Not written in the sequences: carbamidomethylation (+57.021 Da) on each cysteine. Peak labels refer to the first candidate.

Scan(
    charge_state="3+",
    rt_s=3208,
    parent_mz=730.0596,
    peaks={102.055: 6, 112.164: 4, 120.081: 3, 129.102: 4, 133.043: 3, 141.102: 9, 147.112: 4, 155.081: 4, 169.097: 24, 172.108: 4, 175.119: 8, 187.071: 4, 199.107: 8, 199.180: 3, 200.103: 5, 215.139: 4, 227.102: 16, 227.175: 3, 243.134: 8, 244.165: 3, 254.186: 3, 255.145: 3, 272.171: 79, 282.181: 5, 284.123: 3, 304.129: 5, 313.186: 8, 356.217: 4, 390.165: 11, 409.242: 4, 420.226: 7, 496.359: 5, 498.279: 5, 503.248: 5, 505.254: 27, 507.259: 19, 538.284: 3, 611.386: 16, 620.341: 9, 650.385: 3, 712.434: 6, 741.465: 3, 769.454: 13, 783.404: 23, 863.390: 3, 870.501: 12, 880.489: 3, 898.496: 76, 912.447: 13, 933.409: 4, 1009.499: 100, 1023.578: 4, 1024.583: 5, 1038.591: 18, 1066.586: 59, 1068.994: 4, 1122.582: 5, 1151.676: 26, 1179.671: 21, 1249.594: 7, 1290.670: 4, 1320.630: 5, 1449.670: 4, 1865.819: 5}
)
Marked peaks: 102.055 -> imm(E) | 129.102 -> y(1)-H2O+ | 133.043 -> imm(C(cam)) | 141.102 -> internal PA-CO | 147.112 -> y(1)+ | 169.097 -> internal PA | 187.071 -> internal GE | 199.107 -> internal EP-CO | 199.180 -> internal IL-CO | 227.102 -> internal EP | 227.175 -> internal IL | 282.181 -> internal PAI | 284.123 -> internal GEP | 390.165 -> internal PEY | 420.226 -> y(3)+ | 496.359 -> b(4)+ | 498.279 -> b(9)++ | 503.248 -> internal IPEY | 505.254 -> y(8)++ | 507.259 -> y(4)+ | 611.386 -> b(5)+ | 620.341 -> y(5)+ | 712.434 -> b(6)+ | 741.465 -> a(7)+ | 769.454 -> b(7)+ | 783.404 -> y(6)+ | 870.501 -> a(8)+ | 880.489 -> b(8)-H2O+ | 898.496 -> b(8)+ | 912.447 -> y(7)+ | 1009.499 -> y(8)+ | 1038.591 -> a(10)+ | 1066.586 -> b(10)+ | 1122.582 -> y(9)+ | 1151.676 -> a(11)+ | 1179.671 -> b(11)+ | 1290.670 -> y(11)+
Match: RILIDTGEPAIPEYISCLK (confidence 0.99)
Mass error: -1.8 ppm
Intensity explained: 75%
Bond coverage: 14 of 18
Protein match: Endoribonuclease LACTB2 (LACTB2, Q53H82)
Organism: Homo sapiens
Neutral mass: 2187.157 Da
Residues the ladder does not order: R1-I4, C17-L18

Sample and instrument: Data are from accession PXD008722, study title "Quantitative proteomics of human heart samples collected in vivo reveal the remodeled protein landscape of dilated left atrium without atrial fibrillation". Source species: Homo sapiens. Recorded for this sample: material: right atrium biopsy; clinical group: mitral valve regurgitation; fraction: 2. The proteins underwent trypsin digestion. Which instrument and fragmentation? Q Exactive and HCD.